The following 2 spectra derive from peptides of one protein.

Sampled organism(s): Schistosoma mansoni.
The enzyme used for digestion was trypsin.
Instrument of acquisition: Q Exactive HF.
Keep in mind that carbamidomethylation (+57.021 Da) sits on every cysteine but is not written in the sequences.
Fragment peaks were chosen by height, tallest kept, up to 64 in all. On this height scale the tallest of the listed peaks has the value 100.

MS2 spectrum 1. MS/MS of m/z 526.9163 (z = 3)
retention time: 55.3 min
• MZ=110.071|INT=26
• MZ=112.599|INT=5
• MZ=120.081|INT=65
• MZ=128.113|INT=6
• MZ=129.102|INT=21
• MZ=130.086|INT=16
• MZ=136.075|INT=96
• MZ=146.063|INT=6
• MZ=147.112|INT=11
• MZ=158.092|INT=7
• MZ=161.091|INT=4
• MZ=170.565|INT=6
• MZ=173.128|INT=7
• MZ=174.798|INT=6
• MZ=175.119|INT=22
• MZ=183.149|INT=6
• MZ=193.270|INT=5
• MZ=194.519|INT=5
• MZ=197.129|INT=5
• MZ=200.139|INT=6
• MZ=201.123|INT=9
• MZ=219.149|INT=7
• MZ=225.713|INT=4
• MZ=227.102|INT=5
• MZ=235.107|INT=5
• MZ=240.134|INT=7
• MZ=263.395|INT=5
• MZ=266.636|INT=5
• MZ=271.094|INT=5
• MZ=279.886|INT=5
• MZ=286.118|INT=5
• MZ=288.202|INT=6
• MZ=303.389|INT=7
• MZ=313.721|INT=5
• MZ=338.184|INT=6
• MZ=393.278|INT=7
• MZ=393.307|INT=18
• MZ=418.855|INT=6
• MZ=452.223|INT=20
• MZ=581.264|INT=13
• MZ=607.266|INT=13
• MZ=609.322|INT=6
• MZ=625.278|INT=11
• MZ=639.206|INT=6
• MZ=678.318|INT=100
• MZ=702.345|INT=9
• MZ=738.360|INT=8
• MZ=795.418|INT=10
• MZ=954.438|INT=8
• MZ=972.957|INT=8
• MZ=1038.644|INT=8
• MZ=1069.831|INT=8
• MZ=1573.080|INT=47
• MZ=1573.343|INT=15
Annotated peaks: y1 +R at 175.119 | y2 +Y at 338.184 | y3 +N at 452.223 | y4 +E at 581.264 | y5 +P at 678.318 | b5 at 625.278 | b6 +L at 738.360 | y1-NH3 at 158.092 | b5-H2O at 607.266 | a1 at 146.063 | internal SL-CO at 173.128 | internal SL at 201.123 | internal PE at 227.102 | imm. H at 110.071 | imm. Y at 136.075
Best match: [Acetyl]-MLNHSLYPENYR (confident, 99%)

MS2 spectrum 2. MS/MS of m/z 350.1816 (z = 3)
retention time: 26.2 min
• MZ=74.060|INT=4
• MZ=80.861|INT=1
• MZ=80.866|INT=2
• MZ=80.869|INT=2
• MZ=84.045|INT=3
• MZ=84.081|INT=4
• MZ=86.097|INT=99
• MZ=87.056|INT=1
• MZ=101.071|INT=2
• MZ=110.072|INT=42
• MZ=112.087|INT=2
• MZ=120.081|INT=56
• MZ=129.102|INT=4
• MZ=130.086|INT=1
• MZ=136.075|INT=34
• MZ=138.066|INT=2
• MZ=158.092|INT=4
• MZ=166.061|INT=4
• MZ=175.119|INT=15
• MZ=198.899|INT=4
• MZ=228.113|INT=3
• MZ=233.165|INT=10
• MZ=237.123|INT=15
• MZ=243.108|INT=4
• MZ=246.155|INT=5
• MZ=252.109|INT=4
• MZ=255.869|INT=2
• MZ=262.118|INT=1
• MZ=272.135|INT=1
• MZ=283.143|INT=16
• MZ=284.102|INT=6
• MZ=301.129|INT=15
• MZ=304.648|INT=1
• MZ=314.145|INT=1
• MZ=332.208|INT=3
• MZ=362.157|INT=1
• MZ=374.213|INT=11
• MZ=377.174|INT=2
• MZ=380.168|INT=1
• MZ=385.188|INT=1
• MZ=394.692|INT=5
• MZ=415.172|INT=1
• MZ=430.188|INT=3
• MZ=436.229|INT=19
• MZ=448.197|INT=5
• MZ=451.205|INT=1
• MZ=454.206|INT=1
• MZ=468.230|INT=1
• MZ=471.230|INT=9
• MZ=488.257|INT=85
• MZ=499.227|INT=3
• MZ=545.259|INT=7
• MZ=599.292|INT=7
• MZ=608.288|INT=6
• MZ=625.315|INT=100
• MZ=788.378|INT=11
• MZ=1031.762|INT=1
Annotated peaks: y1 +R at 175.119 | y2 +A at 246.155 | y3 +Q at 374.213 | y4 +N at 488.257 | y5 +H at 625.315 | y6 +Y at 788.378 | y6^2 at 394.692 | y7^2 +F at 468.230 | y1-NH3 at 158.092 | y4-NH3 at 471.230 | y5-NH3 at 608.288 | y5-NH3^2 at 304.648 | a2 at 233.165 | internal NQ at 243.108 | internal HN at 252.109 | internal YH at 301.129 | internal NQA at 314.145 | internal HNQ at 380.168 | internal YHN at 415.172 | internal FYH at 448.197 | internal HNQA at 451.205 | imm. Q-NH3 at 84.045 | imm. L/I at 86.097 | imm. N at 87.056 | imm. Q at 101.071 | imm. H at 110.072 | imm. R-NH3 at 112.087 | imm. F at 120.081 | imm. Y at 136.075
Best match: LFYHNQAR (confident, 99%)

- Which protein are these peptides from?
  Nuclear transport factor 2 (Q15ES0).

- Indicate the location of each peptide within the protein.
  MLNHSLYPENYR (1-12), LFYHNQAR (35-42).

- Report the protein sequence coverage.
  They cover 16% of the protein, 20 of its 129 residues.